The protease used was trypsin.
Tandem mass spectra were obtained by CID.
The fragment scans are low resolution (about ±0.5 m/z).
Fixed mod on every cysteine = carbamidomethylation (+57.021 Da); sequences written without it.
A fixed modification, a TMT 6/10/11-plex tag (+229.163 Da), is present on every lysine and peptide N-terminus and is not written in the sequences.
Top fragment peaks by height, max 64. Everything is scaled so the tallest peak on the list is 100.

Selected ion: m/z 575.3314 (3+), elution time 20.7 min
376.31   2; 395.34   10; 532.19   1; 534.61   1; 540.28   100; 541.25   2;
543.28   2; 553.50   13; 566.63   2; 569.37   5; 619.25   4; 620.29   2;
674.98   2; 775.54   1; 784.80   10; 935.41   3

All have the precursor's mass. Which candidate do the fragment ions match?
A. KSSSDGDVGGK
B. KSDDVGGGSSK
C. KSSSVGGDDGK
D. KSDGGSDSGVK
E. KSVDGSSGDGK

Answer: D
Matching the b and y ions to the spectrum gives 3 for A, 5 for B, 3 for C, 8 for D and 3 for E.

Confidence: 0.99
Ions assigned: 619.25 = y4, 935.41 = y8, 395.34 = b3(2+), 553.50 = b7(2+), 620.29 = y4 13C